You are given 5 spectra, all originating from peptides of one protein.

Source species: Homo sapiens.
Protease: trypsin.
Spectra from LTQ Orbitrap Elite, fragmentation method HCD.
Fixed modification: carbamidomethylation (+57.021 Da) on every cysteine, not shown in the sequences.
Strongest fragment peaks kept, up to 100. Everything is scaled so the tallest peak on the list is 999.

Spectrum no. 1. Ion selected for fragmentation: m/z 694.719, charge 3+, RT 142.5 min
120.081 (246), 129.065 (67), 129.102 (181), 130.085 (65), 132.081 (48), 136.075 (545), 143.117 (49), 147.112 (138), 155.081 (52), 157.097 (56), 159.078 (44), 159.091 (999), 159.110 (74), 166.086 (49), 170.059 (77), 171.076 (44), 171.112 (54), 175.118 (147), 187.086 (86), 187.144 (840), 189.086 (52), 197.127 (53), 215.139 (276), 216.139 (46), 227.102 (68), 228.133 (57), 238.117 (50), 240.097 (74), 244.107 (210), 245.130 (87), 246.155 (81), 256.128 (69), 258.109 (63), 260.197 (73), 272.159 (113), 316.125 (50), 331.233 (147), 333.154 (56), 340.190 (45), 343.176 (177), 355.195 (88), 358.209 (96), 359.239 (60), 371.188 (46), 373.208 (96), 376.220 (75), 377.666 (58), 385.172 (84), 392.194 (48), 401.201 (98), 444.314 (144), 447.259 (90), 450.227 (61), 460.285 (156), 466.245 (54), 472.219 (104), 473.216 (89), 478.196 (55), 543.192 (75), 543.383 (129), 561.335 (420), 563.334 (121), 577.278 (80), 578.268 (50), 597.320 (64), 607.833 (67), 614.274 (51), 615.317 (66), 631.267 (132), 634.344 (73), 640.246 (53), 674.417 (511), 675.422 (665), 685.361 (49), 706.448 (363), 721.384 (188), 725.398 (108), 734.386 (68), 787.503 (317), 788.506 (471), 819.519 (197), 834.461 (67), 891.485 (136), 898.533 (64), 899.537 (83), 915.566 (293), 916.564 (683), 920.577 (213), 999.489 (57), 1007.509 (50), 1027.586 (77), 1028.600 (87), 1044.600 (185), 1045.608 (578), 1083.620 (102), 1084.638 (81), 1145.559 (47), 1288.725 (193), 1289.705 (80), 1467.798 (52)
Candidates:
- TITGLEPGTEYTIYVIALK - confident
Peak labels:
147.112,y(1)+
260.197,y(2)+
331.233,y(3)+
444.314,y(4)+
543.383,y(5)+
706.448,y(6)+
819.519,y(7)+
920.577,y(8)+
1467.798,y(13)+
215.139,b(2)+
373.208,b(4)+
999.489,b(10)+
129.102,y(1)-H2O+
130.085,y(1)-NH3+
725.398,y(13)-H2O++
197.127,b(2)-H2O+
355.195,b(4)-H2O+
597.320,b(6)-H2O+
187.144,a(2)+
238.117,internal PGT-H2O
256.128,internal PGT
272.159,internal ITG
376.220,internal IYV
385.172,internal EPGT
401.201,internal TGLE
447.259,internal YVIA
136.075,imm(Y)

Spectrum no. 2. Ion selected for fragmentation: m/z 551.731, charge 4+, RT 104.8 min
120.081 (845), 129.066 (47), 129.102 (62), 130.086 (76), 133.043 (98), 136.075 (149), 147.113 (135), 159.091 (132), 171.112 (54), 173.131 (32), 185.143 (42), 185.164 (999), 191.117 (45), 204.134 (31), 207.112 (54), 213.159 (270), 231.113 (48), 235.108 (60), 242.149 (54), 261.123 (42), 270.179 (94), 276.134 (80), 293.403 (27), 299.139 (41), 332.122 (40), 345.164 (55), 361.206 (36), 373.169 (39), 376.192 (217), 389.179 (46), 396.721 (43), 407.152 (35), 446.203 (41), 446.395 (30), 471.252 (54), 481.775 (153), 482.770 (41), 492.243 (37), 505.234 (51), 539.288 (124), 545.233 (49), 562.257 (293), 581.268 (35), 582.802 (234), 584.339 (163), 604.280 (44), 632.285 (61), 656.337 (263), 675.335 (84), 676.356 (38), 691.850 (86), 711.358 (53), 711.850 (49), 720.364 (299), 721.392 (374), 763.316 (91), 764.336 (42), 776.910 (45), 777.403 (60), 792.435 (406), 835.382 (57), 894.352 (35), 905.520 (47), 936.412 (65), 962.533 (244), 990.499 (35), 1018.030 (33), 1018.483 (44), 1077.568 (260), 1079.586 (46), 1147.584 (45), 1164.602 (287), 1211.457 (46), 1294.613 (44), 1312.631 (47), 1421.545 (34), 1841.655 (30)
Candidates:
- PYQGWMMVDCTCLGEGSGR - confident
Peak labels:
376.192,y(4)+
505.234,y(5)+
562.257,y(6)+
675.335,y(7)+
835.382,y(8)+
936.412,y(9)+
1211.457,y(11)+
261.123,b(2)+
389.179,b(3)+
446.203,b(4)+
632.285,b(5)+
763.316,b(6)+
894.352,b(7)+
545.233,y(6)-NH3+
604.280,a(5)+
133.043,imm(C(cam))
136.075,imm(Y)
159.091,imm(W)

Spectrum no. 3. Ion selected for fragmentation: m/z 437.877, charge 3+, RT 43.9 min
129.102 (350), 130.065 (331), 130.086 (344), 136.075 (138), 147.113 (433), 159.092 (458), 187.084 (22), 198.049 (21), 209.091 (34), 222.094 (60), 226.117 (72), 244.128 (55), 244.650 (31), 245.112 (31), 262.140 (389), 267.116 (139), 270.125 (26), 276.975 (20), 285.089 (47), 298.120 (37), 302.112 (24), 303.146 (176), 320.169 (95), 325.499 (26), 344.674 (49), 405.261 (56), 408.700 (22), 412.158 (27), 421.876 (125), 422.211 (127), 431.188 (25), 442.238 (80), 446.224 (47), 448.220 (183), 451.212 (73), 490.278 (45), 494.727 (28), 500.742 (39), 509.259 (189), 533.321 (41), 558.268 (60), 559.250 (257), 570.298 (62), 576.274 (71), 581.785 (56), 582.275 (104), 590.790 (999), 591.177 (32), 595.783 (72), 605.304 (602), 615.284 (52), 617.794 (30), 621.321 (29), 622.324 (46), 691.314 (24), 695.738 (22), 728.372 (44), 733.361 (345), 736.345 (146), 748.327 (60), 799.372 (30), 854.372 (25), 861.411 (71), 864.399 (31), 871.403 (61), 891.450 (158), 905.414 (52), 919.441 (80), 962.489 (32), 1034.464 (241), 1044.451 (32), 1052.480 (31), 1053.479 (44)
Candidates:
- MYRIGDQWDK - confident
Peak labels:
147.113,y(1)+
262.140,y(2)+
448.220,y(3)+
576.274,y(4)+
748.327,y(6)+
861.411,y(7)+
509.259,y(8)++
590.790,y(9)++
451.212,b(3)+
621.321,b(5)+
736.345,b(6)+
864.399,b(7)+
129.102,y(1)-H2O+
130.086,y(1)-NH3+
244.128,y(2)-H2O+
245.112,y(2)-NH3+
431.188,y(3)-NH3+
558.268,y(4)-H2O+
559.250,y(4)-NH3+
500.742,y(8)-NH3++
581.785,y(9)-H2O++
582.275,y(9)-NH3++
267.116,a(2)+
302.112,internal WD
320.169,internal YR
442.238,internal RIGD
490.278,internal YRIG
136.075,imm(Y)
159.092,imm(W)

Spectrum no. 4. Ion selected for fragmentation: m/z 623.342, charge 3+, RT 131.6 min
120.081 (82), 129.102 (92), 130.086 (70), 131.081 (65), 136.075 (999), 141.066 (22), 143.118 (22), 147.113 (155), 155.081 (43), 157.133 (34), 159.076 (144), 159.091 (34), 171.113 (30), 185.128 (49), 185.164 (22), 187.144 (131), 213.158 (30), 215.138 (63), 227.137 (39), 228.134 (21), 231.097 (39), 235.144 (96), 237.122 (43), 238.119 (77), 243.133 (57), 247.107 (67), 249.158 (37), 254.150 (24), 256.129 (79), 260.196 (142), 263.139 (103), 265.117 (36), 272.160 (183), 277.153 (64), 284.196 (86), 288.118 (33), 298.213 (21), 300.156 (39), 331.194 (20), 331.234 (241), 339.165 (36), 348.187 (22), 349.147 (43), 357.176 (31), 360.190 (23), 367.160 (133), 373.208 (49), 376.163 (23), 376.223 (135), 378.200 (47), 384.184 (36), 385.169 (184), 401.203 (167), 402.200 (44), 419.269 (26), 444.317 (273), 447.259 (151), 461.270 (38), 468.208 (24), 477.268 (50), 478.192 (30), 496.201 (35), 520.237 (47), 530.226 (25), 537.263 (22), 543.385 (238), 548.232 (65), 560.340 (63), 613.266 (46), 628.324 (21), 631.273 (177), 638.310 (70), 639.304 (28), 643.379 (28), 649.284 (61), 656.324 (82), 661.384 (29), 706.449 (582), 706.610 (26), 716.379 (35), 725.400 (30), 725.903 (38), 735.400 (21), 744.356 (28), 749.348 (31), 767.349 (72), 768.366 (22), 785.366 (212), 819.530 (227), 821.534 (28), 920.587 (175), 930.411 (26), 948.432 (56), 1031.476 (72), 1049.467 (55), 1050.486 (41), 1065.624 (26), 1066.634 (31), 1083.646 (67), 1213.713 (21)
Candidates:
- TGLEPGTEYTIYVIALK - confident
Peak labels:
147.113,y(1)+
260.196,y(2)+
331.234,y(3)+
444.317,y(4)+
543.385,y(5)+
706.449,y(6)+
819.530,y(7)+
920.587,y(8)+
1083.646,y(9)+
159.076,b(2)+
272.160,b(3)+
401.203,b(4)+
656.324,b(7)+
785.366,b(8)+
948.432,b(9)+
1049.467,b(10)+
129.102,y(1)-H2O+
130.086,y(1)-NH3+
1065.624,y(9)-H2O+
725.400,y(13)-H2O++
141.066,b(2)-H2O+
254.150,b(3)-H2O+
537.263,b(6)-H2O+
638.310,b(7)-H2O+
767.349,b(8)-H2O+
930.411,b(9)-H2O+
1031.476,b(10)-H2O+
131.081,a(2)+
373.208,a(4)+
143.118,internal GL-CO
155.081,internal PG
157.133,internal IA-CO
171.113,internal GL
185.128,internal IA
185.164,internal VI-CO
187.144,internal TI-CO
213.158,internal VI
215.138,internal TI
231.097,internal TE
235.144,internal YV-CO
237.122,internal YT-CO
238.119,internal PGT-H2O
243.133,internal LE
247.107,internal YT-H2O
249.158,internal IY-CO
256.129,internal PGT
263.139,internal YV
265.117,internal YT
277.153,internal IY
284.196,internal VIA
288.118,internal GTE
298.213,internal IAL
300.156,internal GLE
360.190,internal YTI-H2O
376.223,internal IYV
378.200,internal YTI
385.169,internal EPGT
447.259,internal YVIA
477.268,internal TIYV
548.232,internal PGTEY
649.284,internal PGTEYT
136.075,imm(Y)
725.903,y(13)-H2O++ iso1
1066.634,y(9)-H2O+ iso1

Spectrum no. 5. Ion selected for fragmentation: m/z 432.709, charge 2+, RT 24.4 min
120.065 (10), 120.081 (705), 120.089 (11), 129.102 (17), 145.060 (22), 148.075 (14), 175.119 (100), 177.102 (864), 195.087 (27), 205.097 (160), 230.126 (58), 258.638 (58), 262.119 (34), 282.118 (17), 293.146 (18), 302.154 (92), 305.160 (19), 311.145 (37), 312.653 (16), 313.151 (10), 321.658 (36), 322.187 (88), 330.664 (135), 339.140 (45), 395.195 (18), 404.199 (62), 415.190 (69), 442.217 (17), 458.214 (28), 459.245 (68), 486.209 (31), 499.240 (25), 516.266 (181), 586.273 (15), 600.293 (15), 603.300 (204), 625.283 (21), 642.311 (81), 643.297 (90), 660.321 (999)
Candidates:
- GFGSGHFR - confident
Peak labels:
175.119,y(1)+
322.187,y(2)+
459.245,y(3)+
516.266,y(4)+
258.638,y(4)++
603.300,y(5)+
302.154,y(5)++
660.321,y(6)+
330.664,y(6)++
404.199,y(7)++
205.097,b(2)+
262.119,b(3)+
305.160,y(2)-NH3+
442.217,y(3)-NH3+
499.240,y(4)-NH3+
586.273,y(5)-NH3+
293.146,y(5)-H2O++
642.311,y(6)-H2O+
643.297,y(6)-NH3+
321.658,y(6)-H2O++
395.195,y(7)-H2O++
177.102,a(2)+
145.060,internal GS
195.087,internal GH
282.118,internal SGH
339.140,internal GSGH
120.081,imm(F)

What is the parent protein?
Fibronectin (FN1, P02751).